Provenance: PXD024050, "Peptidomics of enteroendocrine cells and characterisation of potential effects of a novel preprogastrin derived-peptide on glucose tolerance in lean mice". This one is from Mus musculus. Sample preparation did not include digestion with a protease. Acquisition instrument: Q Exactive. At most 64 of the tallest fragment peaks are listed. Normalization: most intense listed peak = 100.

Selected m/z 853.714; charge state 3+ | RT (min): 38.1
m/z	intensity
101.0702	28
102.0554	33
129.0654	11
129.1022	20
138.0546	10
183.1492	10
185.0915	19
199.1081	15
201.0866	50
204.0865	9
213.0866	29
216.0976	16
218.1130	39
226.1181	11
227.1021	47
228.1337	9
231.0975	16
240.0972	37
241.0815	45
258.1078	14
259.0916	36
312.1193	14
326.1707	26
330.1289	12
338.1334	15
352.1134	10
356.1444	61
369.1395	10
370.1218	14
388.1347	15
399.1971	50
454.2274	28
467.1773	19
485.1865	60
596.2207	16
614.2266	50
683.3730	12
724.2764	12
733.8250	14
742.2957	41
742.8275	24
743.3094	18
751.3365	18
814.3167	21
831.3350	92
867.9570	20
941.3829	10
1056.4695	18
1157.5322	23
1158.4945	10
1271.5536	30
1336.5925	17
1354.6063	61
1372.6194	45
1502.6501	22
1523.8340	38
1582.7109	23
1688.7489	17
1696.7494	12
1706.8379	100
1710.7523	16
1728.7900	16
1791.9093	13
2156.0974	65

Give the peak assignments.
{"y2 +QA": 218.1130, "y7": 831.3350, "b2 +DP": 213.0866, "b3 +I": 326.1707, "b4 +Q": 454.2274, "b6 +KT": 683.3730, "b10": 1157.5322, "b12 +NT": 1372.6194, "b13 2+ +E": 751.3365, "b15 +VQ": 1728.7900, "y2-NH3": 201.0866, "y3-NH3": 330.1289, "y7-NH3": 814.3167, "y8-H2O": 941.3829, "b12-H2O": 1354.6063, "b13-NH3 2+": 742.8275, "b14-H2O": 1582.7109, "a2": 185.0915, "PEE-H2O internal": 338.1334, "PEE internal": 356.1444, "EEE-H2O internal": 370.1218, "EEE internal": 388.1347, "PEEE internal": 485.1865, "PEEEE internal": 614.2266, "Imm-Q": 101.0702, "Imm-E": 102.0554}

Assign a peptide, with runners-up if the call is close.
DPIQKTDEETNTEVQPEEEEQA
How sure: confident
Other contenders: none close